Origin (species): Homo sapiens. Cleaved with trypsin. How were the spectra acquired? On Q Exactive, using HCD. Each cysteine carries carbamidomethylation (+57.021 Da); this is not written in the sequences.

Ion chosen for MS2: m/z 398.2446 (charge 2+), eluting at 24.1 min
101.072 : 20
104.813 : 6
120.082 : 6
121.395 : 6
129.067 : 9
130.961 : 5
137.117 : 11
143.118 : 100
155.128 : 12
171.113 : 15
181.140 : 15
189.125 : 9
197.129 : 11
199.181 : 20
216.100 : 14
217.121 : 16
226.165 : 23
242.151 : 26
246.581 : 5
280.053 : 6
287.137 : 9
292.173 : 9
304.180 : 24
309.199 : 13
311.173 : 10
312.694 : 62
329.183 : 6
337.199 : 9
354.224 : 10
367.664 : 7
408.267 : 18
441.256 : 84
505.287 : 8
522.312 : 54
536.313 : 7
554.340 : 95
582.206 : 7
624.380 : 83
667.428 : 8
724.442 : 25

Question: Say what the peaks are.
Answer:
m/z 101.072: a2+
m/z 129.067: b2+
m/z 137.117: y1-H2O+
m/z 155.128: y1+
m/z 226.165: y2+
m/z 242.151: b3+
m/z 287.137: internal SQA
m/z 311.173: internal LSQ-H2O
m/z 329.183: internal LSQ
m/z 337.199: y3-NH3+
m/z 354.224: y3+
m/z 441.256: y4+
m/z 554.340: y5+
m/z 667.428: y6+
m/z 724.442: y7+

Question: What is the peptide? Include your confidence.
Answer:
  AGLLSQAK[+8.0142]: 0.99

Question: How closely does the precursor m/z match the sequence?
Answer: The calculated m/z is 398.2444, so the error is +0.6 ppm.

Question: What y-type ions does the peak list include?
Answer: y1, y2, y3, y4, y5, y6 and y7.

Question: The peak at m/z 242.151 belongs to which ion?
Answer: Identity of m/z 242.151: b3+ - the first 3 residues (AGL), charge 1+.